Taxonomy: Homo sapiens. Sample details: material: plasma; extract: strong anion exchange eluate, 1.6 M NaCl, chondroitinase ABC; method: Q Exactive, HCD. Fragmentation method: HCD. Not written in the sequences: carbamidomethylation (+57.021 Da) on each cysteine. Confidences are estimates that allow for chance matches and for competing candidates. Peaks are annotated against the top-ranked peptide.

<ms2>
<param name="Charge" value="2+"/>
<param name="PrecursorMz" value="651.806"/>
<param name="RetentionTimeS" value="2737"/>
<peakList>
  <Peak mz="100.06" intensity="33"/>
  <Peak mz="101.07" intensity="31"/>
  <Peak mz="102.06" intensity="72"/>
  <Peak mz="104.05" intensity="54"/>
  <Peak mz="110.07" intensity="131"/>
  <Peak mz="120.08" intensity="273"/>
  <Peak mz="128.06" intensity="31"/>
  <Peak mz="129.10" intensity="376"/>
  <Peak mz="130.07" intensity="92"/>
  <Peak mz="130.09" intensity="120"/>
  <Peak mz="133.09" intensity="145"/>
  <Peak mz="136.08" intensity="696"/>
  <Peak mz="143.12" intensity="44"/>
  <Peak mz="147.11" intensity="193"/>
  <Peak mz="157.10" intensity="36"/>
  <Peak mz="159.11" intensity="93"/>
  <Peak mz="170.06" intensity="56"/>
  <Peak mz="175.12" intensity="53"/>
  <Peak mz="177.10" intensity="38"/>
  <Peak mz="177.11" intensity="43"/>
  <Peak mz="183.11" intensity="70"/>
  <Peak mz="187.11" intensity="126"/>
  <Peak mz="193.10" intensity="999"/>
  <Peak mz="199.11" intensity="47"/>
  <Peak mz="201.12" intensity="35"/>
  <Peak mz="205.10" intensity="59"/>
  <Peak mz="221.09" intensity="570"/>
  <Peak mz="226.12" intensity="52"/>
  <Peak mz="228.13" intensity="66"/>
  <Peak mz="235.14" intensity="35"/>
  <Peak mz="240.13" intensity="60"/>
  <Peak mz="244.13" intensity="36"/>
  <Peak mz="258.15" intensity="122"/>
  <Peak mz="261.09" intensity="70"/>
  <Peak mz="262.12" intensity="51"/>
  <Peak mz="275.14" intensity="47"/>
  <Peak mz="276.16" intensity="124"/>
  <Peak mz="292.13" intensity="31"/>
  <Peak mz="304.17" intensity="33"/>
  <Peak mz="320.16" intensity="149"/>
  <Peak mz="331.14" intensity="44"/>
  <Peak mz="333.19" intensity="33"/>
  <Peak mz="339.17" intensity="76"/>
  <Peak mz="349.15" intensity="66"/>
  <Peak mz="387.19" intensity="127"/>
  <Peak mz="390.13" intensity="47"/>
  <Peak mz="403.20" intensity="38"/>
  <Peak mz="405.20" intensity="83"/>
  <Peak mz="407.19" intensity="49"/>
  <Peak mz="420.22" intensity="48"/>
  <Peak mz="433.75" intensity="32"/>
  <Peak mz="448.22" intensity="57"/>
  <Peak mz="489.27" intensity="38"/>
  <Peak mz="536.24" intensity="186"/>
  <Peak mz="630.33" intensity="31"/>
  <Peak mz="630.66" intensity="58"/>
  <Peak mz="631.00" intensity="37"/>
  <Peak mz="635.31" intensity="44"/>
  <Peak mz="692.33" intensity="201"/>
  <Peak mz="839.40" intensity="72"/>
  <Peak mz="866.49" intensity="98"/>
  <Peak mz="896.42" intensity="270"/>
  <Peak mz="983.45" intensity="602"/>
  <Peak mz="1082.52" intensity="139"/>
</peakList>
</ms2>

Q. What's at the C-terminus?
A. It is lysine (K).

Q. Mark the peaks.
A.
a2	193.10
Imm-Y	136.08
y9	983.45
b2	221.09
y1-H2O	129.10
Imm-F	120.08
y8	896.42
y6	692.33
y1	147.11
y4	536.24
b3	320.16
y10	1082.52
y3-H2O	387.19
internal VS	187.11
y2	276.16
y2-H2O	258.15
y1-NH3	130.09
internal VS-CO	159.11
y3	405.20
y7	839.40
Imm-E	102.06
internal ME	261.09
internal SGFG	349.15
internal GF	205.10
Imm-M	104.05
internal VSG-H2O	226.12
internal GFG	262.12
b4	407.19
internal MEE	390.13
y5	635.31
internal GF-CO	177.10
internal VSG	244.13
internal GV	157.10
internal FGV	304.17
internal SGF	292.13

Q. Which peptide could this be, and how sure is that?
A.
- GYVSGFGVMEEK (0.99)

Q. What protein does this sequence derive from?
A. Complement C1r subcomponent (C1R, P00736), residues 591 to 602.

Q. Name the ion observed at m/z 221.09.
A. Assignment for m/z 221.09: b2, i.e. the first 2 residues (GY), charge 1+.